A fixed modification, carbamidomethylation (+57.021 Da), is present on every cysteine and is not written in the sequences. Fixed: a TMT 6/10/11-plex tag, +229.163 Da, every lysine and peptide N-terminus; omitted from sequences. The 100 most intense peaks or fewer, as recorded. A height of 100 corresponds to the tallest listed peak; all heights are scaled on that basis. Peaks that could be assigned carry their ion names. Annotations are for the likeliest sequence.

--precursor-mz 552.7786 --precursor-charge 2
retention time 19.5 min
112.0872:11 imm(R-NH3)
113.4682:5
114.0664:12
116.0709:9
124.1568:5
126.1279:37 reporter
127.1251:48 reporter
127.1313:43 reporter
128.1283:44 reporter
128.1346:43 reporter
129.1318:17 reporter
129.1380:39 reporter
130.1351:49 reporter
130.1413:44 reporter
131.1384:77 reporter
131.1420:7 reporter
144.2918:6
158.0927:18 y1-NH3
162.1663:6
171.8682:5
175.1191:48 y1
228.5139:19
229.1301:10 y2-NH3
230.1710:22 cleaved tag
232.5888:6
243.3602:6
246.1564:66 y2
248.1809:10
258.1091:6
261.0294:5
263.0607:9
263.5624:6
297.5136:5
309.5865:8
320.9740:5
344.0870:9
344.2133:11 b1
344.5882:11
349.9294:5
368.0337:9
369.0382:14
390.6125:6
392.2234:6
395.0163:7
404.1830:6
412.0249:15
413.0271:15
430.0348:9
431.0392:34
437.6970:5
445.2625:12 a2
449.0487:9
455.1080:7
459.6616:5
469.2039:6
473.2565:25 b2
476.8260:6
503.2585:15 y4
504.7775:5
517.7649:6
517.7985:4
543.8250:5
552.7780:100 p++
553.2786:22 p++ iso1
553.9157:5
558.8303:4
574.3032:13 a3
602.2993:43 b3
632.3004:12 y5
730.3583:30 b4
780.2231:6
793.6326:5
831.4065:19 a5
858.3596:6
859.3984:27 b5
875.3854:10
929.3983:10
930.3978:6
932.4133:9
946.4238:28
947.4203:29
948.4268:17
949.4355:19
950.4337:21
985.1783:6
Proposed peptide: NEEQEAR
Estimated confidence: 0.98
Chemical formula: C41[13C]4H74N13[15N]O18; Precursor mass error: +1.5 ppm; Matched intensity: 65%; Cleavages seen: 6 of 6; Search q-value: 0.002; Protein: rRNA biogenesis protein RRP5 (RRP5, Q05022)

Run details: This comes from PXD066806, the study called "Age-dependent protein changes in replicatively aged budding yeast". Origin (species): Saccharomyces cerevisiae. Digest: trypsin. The data come from Q Exactive.